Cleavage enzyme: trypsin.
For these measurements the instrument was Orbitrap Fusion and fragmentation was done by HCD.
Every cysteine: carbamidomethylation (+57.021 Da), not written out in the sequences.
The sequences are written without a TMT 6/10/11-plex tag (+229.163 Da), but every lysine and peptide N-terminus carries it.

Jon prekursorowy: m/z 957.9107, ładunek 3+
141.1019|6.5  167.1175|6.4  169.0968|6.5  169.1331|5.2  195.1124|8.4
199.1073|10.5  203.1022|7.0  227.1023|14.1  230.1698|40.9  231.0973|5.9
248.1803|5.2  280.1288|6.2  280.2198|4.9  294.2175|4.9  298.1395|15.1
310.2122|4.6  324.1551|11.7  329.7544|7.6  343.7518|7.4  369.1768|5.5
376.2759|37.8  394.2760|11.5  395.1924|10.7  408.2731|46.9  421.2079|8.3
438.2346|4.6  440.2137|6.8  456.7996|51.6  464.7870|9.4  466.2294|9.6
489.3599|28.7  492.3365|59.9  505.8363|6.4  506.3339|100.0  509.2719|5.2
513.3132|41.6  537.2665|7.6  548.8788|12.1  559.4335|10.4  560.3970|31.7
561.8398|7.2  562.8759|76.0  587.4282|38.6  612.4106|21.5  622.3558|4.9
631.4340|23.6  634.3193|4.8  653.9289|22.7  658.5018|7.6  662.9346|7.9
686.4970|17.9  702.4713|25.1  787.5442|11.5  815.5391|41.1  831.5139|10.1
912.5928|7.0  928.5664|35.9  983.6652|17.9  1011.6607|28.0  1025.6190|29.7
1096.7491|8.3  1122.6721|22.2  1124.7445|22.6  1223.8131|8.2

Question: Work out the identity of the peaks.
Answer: 376.28 y1; 489.36 y2; 560.40 y3; 631.43 y4; 702.47 y5; 831.51 y6; 928.57 y7; 464.79 y7(2+); 1025.62 y8; 513.31 y8(2+); 1122.67 y9; 561.84 y9(2+); 587.43 b1; 294.22 b1(2+); 686.50 b2; 343.75 b2(2+); 815.54 b3; 408.27 b3(2+); 912.59 b4; 456.80 b4(2+); 1011.66 b5; 506.33 b5(2+); 1124.74 b6; 562.88 b6(2+); 1223.81 b7; 612.41 b7(2+); 662.93 b8(2+); 653.93 b8-H2O(2+); 559.43 a1; 658.50 a2; 787.54 a3; 983.67 a5; 1096.75 a6; 141.10 internal-PA-CO; 167.12 internal-PP-CO; 169.10 internal-PA; 195.11 internal-PP; 199.11 internal-EP-CO; 203.10 internal-TE-CO; 227.10 internal-EP; 231.10 internal-TE; 280.13 internal-PEA-H2O; 298.14 internal-PEA; 310.21 internal-PVL; 324.16 internal-PPE; 369.18 internal-PEAA; 395.19 internal-PPEA; 421.21 internal-PPPE; 440.21 internal-PEAAA; 466.23 internal-PPEAA; 537.27 internal-PPEAAA; 230.17 tag ion

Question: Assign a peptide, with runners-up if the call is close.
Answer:
- KVEPVLVTEQPAPPPEAAALK (high)